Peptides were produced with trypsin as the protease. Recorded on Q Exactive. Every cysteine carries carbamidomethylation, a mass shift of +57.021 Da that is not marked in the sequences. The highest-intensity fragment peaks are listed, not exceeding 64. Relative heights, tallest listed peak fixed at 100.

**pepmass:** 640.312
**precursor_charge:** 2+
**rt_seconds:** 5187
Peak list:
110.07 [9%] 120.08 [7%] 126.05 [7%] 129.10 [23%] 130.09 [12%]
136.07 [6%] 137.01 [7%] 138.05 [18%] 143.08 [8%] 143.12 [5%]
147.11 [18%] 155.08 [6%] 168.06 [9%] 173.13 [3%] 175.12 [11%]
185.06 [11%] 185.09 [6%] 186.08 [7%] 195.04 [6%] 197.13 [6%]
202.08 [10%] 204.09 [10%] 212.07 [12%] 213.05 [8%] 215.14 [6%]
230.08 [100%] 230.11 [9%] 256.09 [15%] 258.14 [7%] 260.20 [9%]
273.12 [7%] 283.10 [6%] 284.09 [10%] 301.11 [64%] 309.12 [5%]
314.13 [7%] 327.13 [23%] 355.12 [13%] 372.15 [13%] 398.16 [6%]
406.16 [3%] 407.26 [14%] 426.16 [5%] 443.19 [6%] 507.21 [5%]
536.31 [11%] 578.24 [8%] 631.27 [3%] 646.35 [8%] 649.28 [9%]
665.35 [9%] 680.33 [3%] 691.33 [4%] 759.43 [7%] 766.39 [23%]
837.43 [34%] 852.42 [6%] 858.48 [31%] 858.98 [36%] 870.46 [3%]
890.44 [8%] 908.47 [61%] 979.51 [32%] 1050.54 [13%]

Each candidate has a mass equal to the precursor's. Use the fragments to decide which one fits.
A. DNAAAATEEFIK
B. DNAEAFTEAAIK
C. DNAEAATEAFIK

Select A (DNAAAATEEFIK).

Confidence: confident
Peaks accounted for:
b2: 230.08
b3: 301.11
y8: 908.47
y7: 837.43
y9: 979.51
y1-H2O: 129.10
y6: 766.39
y1: 147.11
y3: 407.26
b4: 372.15
b4-NH3: 355.12
y10: 1050.54
b2-H2O: 212.07
y1-NH3: 130.09
y4: 536.31
b3-NH3: 284.09
a2: 202.08
y5: 665.35
y2: 260.20
int(AA): 143.08
b2-NH3: 213.05
a3: 273.12
immonium F: 120.08
b5: 443.19
b3-H2O: 283.10
int(TEEF): 507.21
b5-NH3: 426.16
int(EEF): 406.16